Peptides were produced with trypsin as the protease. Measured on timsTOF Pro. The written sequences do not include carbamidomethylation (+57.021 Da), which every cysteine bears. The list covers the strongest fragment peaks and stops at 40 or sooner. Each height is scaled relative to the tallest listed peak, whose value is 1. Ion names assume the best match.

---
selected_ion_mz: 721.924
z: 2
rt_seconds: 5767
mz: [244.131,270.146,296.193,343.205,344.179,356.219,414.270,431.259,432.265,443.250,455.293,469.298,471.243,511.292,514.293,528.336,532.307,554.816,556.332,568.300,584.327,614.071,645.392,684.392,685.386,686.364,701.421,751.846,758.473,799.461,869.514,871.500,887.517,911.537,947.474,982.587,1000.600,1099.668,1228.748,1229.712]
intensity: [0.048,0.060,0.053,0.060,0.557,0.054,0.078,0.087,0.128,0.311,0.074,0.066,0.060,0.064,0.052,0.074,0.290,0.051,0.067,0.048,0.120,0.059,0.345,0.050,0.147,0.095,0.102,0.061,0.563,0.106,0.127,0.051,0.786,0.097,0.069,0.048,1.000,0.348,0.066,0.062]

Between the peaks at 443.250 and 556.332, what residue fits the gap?
Gap 113.082: leucine or isoleucine (L/I), residue mass 113.084.

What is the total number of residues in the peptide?
Residues: 13.

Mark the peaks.
y(4) (431.259), y(5) +T (532.307), y(6) +L (645.392), y(7) +L (758.473), y(8) +E (887.517), y(9) +L (1000.600), y(10) +V (1099.668), b(3) +TLE (344.179), b(4) +V (443.250), b(5) +L (556.332), b(8) +ELL (911.537), y(5)-H2O (514.293), y(8)-H2O (869.514), y(9)-H2O (982.587), a(5) (528.336), int(LEL) (356.219), int(LELL) (469.298), int(EVLE) (471.243)

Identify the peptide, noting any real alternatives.
TLEVLELLTNIGK
Probability correct: 99%
Runners-up: none found

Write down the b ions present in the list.
b3, b4, b5 and b8.

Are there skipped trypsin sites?
Zero missed sites.

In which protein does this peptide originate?
Leucine-rich repeat-containing protein DDB_G0290503 (LOC113044981, A0A6P6JM75, Carassius auratus), residues 774 to 786 (other genes whose proteins hold it: 6).

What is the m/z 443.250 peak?
The signal at m/z 443.250 is annotated b(4): the first 4 residues (TLEV), charge 1+.